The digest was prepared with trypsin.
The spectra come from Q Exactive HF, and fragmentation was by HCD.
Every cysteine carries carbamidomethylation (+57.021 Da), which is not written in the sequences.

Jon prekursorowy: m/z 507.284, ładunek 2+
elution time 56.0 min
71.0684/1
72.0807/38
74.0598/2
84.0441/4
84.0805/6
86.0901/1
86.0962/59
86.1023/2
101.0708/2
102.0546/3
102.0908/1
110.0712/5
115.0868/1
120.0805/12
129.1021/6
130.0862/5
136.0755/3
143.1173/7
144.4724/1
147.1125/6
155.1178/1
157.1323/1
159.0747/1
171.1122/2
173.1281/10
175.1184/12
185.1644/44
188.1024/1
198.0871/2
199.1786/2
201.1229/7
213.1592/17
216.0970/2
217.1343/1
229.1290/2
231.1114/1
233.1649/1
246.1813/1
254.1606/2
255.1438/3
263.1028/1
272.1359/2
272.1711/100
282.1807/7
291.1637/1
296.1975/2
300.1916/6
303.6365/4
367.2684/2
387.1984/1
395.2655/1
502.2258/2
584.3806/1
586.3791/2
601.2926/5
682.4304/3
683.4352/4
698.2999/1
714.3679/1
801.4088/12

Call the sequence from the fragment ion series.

Precursor neutral mass is 1012.553 Da (m/z 507.284, charge state 2+).

y-ion series, C-terminus onward, starting at 19.018 (water plus a proton):
y1 175.1184: +156.1006 = R
y2 272.1711: +97.0527 = P
y3 387.1984: +115.0273 = D
y4 502.2258: +115.0274 = D
y5 601.2926: +99.0668 = V
y7 801.4088: +200.1162 = a gap that may be L/I + S, or T + V (this step gives no order)
Subtract the last y ion from the whole peptide (MH+): 212.15 = a gap that may be L/I + V (this step gives no order)

b series, N-terminal end first, starting from the mass of a proton (1.007):
b2 213.1592: +212.1519 = a gap that may be L/I + V (this step gives no order)
b3 300.1916: +87.0324 = S

From b 300.1916, y 601.2926 and the neutral mass: 113.08 = L/I

Result: {212.1519}SLVDDPR, incomplete where a mass is shown. Any L could be I.

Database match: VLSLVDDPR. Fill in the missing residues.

Gap 212.1519 -> VL (212.152)
Calculated mass 1012.555 Da; observed 1012.553 Da.

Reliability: high
Interpreted peaks:
175.1184,y1
272.1711,y2
387.1984,y3
502.2258,y4
601.2926,y5
801.4088,y7
213.1592,b2
300.1916,b3
254.1606,y2-H2O
255.1438,y2-NH3
282.1807,b3-H2O
395.2655,b4-H2O
185.1644,a2
173.1281,int. LS-CO
201.1229,int. LS
72.0807,imm(V)
86.0962,imm(L/I)